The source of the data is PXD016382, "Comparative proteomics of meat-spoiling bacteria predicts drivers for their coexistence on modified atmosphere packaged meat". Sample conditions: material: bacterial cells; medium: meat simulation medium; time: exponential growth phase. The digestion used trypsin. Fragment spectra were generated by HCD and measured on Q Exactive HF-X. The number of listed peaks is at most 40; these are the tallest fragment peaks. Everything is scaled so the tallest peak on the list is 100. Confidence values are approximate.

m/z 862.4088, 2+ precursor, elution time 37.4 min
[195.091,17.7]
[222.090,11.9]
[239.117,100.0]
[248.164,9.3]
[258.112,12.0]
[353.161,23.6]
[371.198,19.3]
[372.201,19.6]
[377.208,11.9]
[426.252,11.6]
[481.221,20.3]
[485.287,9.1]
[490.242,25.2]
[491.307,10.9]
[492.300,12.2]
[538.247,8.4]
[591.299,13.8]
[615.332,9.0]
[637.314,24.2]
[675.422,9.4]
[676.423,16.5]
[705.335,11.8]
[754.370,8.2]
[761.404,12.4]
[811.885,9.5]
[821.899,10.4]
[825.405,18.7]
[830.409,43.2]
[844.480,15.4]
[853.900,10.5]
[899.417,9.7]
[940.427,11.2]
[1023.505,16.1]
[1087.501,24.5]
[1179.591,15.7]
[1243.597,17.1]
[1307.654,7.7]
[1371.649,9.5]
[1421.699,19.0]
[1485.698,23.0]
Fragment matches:
- 591.30: y5
- 754.37: y6 +Y
- 825.41: y7 +A
- 940.43: y8 +D
- 1087.50: y9 +F
- 1243.60: y11 +GV
- 1371.65: y12 +Q
- 1485.70: y13 +N
- 811.89: y14^2 +H
- 239.12: b2 +TH
- 353.16: b3 +N
- 481.22: b4 +Q
- 538.25: b5 +G
- 637.31: b6 +V
- 899.42: b8 +FD
- 426.25: y4-CH4SO
- 761.40: y7-CH4SO
- 1023.51: y9-CH4SO
- 1179.59: y11-CH4SO
- 1307.65: y12-CH4SO
- 1421.70: y13-CH4SO
- 830.41: parent-CH4SO^2
- 853.90: parent-NH3^2
Candidate peptides: {"THNQGVFDAYTPAM[Oxidation]R": "confident, 99%"}
PTMs: oxidation on M14; Elemental formula: C74H110N22O24S; Calculated mass: 1722.7784 Da; Share of listed intensity explained: 66%; Measured neutral mass: 1722.803 Da